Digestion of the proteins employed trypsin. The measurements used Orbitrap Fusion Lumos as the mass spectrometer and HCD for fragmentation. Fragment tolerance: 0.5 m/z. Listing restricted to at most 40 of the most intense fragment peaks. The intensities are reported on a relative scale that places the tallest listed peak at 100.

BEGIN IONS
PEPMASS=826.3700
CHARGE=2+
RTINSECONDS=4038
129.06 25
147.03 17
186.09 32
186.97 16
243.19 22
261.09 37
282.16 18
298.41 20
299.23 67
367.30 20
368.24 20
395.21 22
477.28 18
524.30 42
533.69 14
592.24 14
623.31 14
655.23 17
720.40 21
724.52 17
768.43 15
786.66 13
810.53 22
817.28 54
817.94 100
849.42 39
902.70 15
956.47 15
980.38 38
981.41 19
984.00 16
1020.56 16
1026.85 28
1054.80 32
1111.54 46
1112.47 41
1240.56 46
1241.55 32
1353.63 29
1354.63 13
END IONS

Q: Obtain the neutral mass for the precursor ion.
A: With 1.00728 as the proton mass, (m/z − 1.00728) × 2 = 1650.725 Da.

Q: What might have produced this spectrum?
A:
- QGLLEMMEQDSENK (high)

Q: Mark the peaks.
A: 299.23 = b3; 817.28 = precursor-18^2; 1240.56 = y10; 1111.54 = y9; 524.30 = b5-17; 1112.47 = y9 13C; 849.42 = y7; 980.38 = y8; 261.09 = y2; 186.09 = b2; 1241.55 = y10 13C; 1353.63 = y11; 129.06 = y1-18; 395.21 = b4-17; 243.19 = y2-18; 720.40 = y6; 981.41 = y8 13C; 282.16 = b3-17; 477.28 = y4; 655.23 = b6-17; 147.03 = y1; 592.24 = y5; 1354.63 = y11 13C

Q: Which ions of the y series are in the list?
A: y1, y2, y4, y5, y6, y7, y8, y9, y10 and y11.